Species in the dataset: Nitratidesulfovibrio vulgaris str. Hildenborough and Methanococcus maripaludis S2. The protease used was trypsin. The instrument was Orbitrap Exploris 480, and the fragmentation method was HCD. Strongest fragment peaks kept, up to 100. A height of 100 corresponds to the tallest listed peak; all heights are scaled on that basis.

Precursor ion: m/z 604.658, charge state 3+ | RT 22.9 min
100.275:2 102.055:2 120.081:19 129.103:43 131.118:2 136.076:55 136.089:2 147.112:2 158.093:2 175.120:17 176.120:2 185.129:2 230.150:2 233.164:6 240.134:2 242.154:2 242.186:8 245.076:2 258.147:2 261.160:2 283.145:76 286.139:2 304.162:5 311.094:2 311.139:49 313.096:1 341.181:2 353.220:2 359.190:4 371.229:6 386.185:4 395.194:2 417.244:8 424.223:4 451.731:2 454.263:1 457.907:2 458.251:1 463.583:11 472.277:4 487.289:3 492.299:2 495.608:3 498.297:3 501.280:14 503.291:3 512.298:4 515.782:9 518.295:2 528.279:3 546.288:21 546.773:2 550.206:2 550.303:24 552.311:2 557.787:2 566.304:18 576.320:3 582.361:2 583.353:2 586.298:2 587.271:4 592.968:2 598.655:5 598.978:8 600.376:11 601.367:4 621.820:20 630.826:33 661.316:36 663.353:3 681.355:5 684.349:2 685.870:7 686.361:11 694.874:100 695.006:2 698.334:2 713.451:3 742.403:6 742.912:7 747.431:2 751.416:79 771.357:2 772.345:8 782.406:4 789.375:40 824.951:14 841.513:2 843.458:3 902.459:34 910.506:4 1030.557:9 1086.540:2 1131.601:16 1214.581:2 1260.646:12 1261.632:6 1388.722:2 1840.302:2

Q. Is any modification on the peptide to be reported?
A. No modifications to list.

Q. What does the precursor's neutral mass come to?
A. Using (m/z − 1.00728) × 3, the mass is 1810.952 Da.

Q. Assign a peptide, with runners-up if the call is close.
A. YFIKETKLQDEIER [near certain, 99%]

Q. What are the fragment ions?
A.
175.12	y1
304.16	y2
417.24	y3
546.29	y4
661.32	y5
789.38	y6
395.19	y6++
902.46	y7
451.73	y7++
1030.56	y8
515.78	y8++
1131.60	y9
566.30	y9++
1260.65	y10
630.83	y10++
694.87	y11++
463.58	y11+++
751.42	y12++
501.28	y12+++
824.95	y13++
550.30	y13+++
311.14	b2
424.22	b3
552.31	b4
681.36	b5
341.18	b5++
782.41	b6
910.51	b7
512.30	b8++
576.32	b9++
158.09	y1-NH3
528.28	y4-H2O
771.36	y6-H2O
772.35	y6-NH3
386.19	y6-H2O++
557.79	y9-NH3++
621.82	y10-H2O++
685.87	y11-H2O++
686.36	y11-NH3++
742.40	y12-H2O++
742.91	y12-NH3++
663.35	b5-H2O
503.29	b8-H2O++
283.15	a2
598.66	precursor-H2O+++
598.98	precursor-NH3+++
230.15	TK internal
233.16	FI-CO internal
240.13	KE-H2O internal
242.19	IK internal
245.08	DE internal
258.15	KE internal
261.16	FI internal
353.22	IKE-H2O internal
359.19	KET internal
371.23	IKE internal
472.28	IKET internal
487.29	KETK internal
518.30	FIKE internal
102.06	imm. E
120.08	imm. F
136.08	imm. Y